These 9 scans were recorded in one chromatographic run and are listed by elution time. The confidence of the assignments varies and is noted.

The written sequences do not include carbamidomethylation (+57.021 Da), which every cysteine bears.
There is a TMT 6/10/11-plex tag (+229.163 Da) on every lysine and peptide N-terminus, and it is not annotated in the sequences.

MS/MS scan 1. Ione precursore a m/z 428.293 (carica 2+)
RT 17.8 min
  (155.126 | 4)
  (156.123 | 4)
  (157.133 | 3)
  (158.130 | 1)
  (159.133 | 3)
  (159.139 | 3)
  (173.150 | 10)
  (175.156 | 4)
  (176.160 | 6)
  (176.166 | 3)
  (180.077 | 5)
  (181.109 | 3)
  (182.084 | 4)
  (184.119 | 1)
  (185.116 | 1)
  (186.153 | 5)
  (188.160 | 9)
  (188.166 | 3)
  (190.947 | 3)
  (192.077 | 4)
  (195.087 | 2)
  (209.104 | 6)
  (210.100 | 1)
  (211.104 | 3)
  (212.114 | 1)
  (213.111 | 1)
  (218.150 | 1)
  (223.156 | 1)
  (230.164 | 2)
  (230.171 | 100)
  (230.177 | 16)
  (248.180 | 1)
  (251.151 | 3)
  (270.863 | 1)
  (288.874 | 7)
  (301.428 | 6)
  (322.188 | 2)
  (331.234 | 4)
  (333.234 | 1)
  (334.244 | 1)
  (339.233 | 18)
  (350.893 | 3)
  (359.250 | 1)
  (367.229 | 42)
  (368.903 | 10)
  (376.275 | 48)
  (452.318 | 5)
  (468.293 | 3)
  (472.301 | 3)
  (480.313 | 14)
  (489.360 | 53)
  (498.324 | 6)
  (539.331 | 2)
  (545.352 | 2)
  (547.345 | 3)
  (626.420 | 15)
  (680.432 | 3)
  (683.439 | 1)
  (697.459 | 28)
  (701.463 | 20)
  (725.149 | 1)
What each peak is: no assignments
Possible sequences: unidentified
Precursor neutral mass: 854.571 Da

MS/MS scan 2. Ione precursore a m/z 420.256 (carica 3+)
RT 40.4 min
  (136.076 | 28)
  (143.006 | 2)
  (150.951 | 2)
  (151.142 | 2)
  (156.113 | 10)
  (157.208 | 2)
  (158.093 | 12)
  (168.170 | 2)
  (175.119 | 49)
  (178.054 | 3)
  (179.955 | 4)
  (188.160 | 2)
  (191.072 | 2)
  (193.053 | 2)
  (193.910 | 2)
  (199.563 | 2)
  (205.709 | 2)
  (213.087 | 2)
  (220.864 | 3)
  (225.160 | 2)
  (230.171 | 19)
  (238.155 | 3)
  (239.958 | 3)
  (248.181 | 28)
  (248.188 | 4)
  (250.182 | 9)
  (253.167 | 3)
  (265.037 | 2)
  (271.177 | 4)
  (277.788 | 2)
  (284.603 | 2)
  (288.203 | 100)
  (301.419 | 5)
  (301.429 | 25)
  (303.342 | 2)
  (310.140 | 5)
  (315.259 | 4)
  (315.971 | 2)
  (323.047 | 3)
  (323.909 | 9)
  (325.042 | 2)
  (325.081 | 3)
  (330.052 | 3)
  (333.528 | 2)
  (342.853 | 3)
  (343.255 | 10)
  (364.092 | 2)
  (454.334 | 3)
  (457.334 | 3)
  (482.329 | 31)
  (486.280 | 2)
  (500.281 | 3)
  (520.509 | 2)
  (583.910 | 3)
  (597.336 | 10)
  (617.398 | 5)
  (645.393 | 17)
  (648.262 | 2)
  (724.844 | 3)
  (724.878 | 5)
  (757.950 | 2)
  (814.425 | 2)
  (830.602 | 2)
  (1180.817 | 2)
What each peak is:
  288.20 y2+
  175.12 y1+
  482.33 b2-NH3+
  136.08 Y immonium
  230.17 cleaved tag
  645.39 b3-NH3+
  158.09 y1-NH3+
  343.26 b1+
  597.34 y5+
  250.18 b2++
  310.14 int. PPD
  271.18 y2-NH3+
  315.26 a1+
  500.28 y4+
  486.28 b6++
  213.09 int. PD
Possible sequences:
  LRYPPDIR [0.85]
Precursor neutral mass: 1257.746 Da

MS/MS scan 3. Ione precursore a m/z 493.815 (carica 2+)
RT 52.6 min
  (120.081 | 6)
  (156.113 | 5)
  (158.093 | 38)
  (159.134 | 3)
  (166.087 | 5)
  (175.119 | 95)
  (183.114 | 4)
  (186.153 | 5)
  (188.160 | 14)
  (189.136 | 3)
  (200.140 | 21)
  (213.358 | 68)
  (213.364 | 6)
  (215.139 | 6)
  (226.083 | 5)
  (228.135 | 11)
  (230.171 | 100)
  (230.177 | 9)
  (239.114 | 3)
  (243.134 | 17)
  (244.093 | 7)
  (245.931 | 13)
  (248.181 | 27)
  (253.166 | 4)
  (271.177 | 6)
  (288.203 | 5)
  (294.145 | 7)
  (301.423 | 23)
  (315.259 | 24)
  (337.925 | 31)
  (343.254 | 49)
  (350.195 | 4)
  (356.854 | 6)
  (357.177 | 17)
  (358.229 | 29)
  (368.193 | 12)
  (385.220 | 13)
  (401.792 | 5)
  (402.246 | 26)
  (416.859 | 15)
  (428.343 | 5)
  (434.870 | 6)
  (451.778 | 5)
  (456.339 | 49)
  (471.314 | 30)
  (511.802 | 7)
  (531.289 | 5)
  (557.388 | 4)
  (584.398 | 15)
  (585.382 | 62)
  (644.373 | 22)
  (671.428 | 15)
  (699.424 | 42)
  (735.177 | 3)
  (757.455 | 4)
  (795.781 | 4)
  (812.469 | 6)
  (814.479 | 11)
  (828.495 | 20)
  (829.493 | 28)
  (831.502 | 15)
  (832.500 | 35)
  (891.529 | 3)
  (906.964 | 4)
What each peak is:
  230.17 cleaved tag
  175.12 y1+
  456.34 b2+
  343.25 b1+
  699.42 b5+
  158.09 y1-NH3+
  315.26 a1+
  644.37 y6+
  357.18 int. LGAD
  584.40 b4+
  671.43 a5+
  385.22 y3-H2O+
  244.09 int. GAD
  271.18 y2-NH3+
  288.20 y2+
  531.29 y5+
  428.34 a2+
Possible sequences:
  ILGADLR [0.25]
  IIGADLR [0.25]
Precursor neutral mass: 985.615 Da

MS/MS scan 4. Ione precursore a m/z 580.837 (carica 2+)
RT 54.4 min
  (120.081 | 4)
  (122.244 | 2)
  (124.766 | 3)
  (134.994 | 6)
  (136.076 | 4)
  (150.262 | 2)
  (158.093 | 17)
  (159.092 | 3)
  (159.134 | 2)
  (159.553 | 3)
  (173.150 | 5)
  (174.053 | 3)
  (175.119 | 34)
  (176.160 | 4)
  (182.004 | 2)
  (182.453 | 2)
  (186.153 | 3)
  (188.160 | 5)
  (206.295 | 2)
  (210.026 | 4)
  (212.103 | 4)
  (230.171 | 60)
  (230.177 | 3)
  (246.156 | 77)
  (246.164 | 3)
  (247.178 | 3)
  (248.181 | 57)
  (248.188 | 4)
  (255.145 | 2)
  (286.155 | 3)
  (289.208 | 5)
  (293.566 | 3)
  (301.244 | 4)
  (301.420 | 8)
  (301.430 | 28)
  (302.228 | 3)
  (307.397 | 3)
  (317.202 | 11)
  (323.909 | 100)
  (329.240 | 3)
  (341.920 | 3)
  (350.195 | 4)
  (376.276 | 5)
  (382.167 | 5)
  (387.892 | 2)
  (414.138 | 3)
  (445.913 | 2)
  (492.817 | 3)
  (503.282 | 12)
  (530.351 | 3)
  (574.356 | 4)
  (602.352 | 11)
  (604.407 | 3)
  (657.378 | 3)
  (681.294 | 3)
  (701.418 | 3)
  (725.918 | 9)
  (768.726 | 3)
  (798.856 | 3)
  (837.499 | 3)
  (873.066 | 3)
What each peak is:
  246.16 y2+
  230.17 cleaved tag
  175.12 y1+
  158.09 y1-NH3+
  503.28 b2+
  602.35 b3+
  317.20 b1+
  289.21 a1+
  574.36 a3+
  701.42 b4+
  159.09 W immonium
Possible sequences:
  SWVVVDAR [0.65]
Precursor neutral mass: 1159.659 Da

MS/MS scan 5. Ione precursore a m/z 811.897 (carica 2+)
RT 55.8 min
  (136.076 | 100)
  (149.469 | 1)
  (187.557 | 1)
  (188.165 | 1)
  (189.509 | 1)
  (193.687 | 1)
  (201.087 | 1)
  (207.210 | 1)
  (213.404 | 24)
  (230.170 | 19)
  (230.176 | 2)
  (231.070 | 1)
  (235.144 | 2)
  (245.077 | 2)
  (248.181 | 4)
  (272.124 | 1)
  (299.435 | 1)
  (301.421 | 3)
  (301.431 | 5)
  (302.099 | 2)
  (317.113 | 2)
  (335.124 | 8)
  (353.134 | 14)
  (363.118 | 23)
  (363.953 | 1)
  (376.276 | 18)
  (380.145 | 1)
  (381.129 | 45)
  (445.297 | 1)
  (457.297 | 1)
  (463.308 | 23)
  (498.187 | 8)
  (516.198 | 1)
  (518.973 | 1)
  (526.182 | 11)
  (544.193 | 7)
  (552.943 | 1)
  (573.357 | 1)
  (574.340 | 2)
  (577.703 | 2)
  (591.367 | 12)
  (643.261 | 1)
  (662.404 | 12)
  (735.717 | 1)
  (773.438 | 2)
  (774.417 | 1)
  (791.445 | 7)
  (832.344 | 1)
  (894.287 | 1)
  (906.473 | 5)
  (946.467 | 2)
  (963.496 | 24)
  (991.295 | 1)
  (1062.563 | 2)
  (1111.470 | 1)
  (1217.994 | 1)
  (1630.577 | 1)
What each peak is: no assignments
Possible sequences: unidentified
Precursor neutral mass: 1621.779 Da

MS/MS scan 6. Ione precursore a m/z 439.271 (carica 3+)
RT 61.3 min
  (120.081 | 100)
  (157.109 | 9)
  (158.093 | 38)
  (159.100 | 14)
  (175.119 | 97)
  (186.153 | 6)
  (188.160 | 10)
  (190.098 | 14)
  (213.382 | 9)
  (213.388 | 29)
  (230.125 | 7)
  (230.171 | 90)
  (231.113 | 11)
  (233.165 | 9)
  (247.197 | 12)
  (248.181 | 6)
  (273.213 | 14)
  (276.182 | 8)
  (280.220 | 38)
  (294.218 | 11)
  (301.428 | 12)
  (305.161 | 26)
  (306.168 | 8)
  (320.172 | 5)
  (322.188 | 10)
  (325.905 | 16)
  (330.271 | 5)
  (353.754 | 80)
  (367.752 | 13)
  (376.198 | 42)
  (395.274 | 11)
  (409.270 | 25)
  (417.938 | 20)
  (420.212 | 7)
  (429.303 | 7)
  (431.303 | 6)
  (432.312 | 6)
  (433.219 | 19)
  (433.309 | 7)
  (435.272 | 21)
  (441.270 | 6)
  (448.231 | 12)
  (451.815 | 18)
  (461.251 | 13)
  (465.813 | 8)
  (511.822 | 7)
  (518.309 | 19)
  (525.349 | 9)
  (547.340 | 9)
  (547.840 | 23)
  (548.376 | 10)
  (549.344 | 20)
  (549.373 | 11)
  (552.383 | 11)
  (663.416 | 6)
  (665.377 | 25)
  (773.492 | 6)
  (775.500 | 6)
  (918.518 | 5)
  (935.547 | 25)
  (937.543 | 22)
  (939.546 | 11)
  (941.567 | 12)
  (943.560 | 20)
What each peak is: no assignments
Possible sequences: unassigned
Precursor neutral mass: 1314.791 Da

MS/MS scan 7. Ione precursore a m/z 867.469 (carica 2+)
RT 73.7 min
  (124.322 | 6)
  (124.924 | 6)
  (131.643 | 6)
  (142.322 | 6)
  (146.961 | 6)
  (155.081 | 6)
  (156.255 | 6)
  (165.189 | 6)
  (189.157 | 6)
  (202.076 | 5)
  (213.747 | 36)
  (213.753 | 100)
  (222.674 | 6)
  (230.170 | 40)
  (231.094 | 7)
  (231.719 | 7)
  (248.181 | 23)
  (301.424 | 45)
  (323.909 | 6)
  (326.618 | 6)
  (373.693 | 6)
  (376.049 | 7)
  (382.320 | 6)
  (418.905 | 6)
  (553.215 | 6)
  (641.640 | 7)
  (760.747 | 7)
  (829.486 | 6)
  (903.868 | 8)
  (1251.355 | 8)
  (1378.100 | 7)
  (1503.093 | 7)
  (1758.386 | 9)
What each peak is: no assignments
Possible sequences: unassigned
Precursor neutral mass: 1732.923 Da

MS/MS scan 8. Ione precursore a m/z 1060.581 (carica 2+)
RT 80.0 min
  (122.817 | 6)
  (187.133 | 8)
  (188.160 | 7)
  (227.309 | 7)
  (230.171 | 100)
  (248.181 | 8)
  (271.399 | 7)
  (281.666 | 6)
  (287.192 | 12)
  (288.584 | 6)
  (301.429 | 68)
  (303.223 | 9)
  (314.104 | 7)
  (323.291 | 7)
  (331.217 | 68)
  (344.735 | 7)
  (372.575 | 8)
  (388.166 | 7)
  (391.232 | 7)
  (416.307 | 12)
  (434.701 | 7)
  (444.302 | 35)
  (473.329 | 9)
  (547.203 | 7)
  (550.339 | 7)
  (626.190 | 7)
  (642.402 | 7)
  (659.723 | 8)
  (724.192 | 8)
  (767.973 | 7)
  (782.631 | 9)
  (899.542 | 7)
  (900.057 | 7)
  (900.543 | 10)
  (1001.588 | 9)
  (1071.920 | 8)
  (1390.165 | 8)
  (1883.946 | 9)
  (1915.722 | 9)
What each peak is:
  230.17 cleaved tag
  331.22 b1+
  444.30 b2+
  416.31 a2+
  303.22 a1+
  473.33 y2+
  899.54 y6+
  642.40 b4+
Possible sequences:
  TLPTGCFNTPSIEKP [0.85]
Precursor neutral mass: 2119.147 Da

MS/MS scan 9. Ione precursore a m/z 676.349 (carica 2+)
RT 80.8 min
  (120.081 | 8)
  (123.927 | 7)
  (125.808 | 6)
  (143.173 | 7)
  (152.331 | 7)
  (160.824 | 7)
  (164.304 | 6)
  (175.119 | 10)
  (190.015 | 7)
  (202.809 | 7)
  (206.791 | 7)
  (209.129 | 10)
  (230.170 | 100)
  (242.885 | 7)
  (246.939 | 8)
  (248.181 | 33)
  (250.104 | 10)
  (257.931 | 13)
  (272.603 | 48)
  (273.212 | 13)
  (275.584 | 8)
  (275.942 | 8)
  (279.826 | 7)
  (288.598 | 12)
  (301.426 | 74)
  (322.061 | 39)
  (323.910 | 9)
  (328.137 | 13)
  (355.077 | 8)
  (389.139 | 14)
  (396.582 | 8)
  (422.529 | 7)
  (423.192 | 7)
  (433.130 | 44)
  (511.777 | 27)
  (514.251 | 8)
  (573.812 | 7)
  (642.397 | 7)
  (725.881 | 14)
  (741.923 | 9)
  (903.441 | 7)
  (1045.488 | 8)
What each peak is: no assignments
Possible sequences: no peptide assigned
Precursor neutral mass: 1350.683 Da

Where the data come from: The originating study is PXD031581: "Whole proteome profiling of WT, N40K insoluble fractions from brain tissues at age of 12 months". The material is from Mus musculus. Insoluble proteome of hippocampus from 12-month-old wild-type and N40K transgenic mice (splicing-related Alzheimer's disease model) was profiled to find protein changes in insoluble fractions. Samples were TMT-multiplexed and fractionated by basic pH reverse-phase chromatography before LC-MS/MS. The sample: run type: fraction series; material: hippocampus; time: 12 months of age; extract: RIPA-insoluble fraction (8 M urea, 2% SDS); tmt mix: wild type and N40K transgenic; fraction: 15. Digested with trypsin. Data were collected with HCD fragmentation on Q Exactive HF.